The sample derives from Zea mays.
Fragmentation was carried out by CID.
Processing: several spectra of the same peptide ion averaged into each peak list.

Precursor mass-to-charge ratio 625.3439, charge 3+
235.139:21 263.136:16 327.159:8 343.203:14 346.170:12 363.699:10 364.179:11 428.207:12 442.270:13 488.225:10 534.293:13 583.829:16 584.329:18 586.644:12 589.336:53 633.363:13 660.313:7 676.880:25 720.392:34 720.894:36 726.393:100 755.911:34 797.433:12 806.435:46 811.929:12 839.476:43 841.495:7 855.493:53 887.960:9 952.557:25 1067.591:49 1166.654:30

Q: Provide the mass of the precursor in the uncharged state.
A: 1873.010 Da, which is the difference m/z − 1.00728 multiplied by 3.

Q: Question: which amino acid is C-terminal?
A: R (arginine).

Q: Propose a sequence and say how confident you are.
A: VYTASSVVDLLHFVAPR
P(correct): 0.99

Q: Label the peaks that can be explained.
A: y6+ = 726.393; y5+ = 589.336; y9+ = 1067.591; y15++ = 806.435; y7+ = 839.476; y13++ M+1 = 720.894; y14++ = 755.911; y13++ = 720.392; y10+ = 1166.654; y8+ = 952.557; y12++ = 676.880; a2+ = 235.139; y10++ M+1 = 584.329; b2+ = 263.136; y10++ = 583.829; y3+ = 343.203; y9++ = 534.293; y4+ = 442.270; y11++ = 633.363; b3-H2O+ = 346.170; y15-H2O++ = 797.433; b3+ = 364.179; y6++ = 363.699; y16++ = 887.960

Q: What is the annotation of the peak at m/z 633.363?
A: Identity of m/z 633.363: y11++ - the last 11 residues (VVDLLHFVAPR), charge 2+.

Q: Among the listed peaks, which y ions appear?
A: y3, y4, y5, y6, y7, y8, y9, y10, y11, y12, y13, y14, y15 and y16.

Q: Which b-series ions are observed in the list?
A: b2 and b3.

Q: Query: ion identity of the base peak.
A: What appears at m/z 726.393 is y6+, namely the last 6 residues (HFVAPR), charge 1+.